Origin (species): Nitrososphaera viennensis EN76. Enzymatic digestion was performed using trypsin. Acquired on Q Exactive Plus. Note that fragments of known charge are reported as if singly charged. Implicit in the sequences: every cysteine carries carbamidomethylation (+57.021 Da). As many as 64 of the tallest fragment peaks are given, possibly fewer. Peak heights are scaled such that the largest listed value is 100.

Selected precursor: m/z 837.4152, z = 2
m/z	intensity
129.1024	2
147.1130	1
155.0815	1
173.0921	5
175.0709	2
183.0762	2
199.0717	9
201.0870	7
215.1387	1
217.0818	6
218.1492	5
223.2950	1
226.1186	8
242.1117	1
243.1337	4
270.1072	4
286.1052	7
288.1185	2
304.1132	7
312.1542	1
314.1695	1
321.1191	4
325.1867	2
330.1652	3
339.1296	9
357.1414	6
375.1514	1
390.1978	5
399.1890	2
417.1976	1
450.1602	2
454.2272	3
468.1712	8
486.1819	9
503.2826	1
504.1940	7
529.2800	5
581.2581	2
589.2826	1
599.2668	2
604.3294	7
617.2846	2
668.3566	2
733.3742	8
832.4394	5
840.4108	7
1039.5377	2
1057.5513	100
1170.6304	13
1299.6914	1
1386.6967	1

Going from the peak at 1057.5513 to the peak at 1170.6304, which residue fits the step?
A difference of 113.0791 is observed; it matches leucine or isoleucine (L/I), residue mass 113.0841.

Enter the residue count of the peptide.
It contains 16 residues.

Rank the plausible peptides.
EASSELPQVETLGDAK
Confidence: near certain, 99%

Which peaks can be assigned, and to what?
129.1024 [y(1)-H2O], 147.1130 [y(1)], 173.0921 [a(2)], 175.0709 [internal SS], 183.0762 [b(2)-H2O], 199.0717 [internal SE-H2O], 201.0870 [b(2)], 215.1387 [internal TL], 217.0818 [internal SE], 218.1492 [y(2)], 226.1186 [internal PQ], 243.1337 [internal EL], 270.1072 [b(3)-H2O], 286.1052 [internal SSE-H2O], 288.1185 [b(3)], 304.1132 [internal SSE], 312.1542 [internal SEL-H2O], 325.1867 [internal PQV], 330.1652 [internal SEL], 357.1414 [b(4)-H2O], 375.1514 [b(4)], 390.1978 [y(4)], 417.1976 [internal SSEL], 454.2272 [internal PQVE], 486.1819 [b(5)-H2O], 503.2826 [y(5)], 504.1940 [b(5)], 529.2800 [y(10)(2+)], 589.2826 [a(6)], 599.2668 [b(6)-H2O], 604.3294 [y(6)], 617.2846 [b(6)], 668.3566 [internal PQVETL], 733.3742 [y(7)], 832.4394 [y(8)], 1039.5377 [y(10)-H2O], 1057.5513 [y(10)], 1170.6304 [y(11)], 1299.6914 [y(12)]

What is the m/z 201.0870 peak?
The peak at m/z 201.0870 comes from b(2), that is, the first 2 residues (EA), charge 1+.